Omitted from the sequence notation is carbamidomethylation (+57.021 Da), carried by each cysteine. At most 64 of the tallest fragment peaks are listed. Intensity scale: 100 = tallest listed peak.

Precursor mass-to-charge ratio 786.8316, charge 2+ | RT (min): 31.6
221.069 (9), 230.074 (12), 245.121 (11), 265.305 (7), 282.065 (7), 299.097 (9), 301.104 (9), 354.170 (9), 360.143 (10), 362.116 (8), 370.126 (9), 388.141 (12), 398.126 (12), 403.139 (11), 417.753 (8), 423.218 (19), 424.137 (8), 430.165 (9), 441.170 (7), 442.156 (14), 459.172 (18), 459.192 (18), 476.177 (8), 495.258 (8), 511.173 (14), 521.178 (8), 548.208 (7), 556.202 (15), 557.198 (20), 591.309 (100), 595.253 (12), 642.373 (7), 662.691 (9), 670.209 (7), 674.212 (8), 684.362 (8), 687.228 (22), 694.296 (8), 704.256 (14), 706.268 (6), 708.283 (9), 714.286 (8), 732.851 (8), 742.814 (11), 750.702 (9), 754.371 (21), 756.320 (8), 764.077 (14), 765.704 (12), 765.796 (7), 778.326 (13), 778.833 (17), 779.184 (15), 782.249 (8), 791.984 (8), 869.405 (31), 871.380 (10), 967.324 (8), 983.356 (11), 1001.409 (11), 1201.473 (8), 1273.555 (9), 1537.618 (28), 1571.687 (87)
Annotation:
423.218 y3 +FEK
591.309 y5 +PA
754.371 y6 +Y
869.405 y7 +D
388.141 b4
459.192 b5 +A
704.256 b7 +NM
742.814 y13-NH3(2+)
370.126 b4-H2O
441.170 b5-H2O
442.156 b5-NH3
556.202 b6-NH3
687.228 b7-NH3
778.326 precursor-NH3(2+)
778.833 precursor-NH3(2+) M+1
Peptide: ADNSANMDYPAFEK (90%)
Modifications: none
Chemical formula: C67H97N17O25S
Explained intensity: 36%
Backbone bonds with an ion: 6 of 13
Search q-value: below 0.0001
Measured neutral mass: 1571.649 Da
Residues whose order the peaks leave open: A1-S4, N6-M7, P10-A11, F12-K14

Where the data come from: enzyme=trypsin.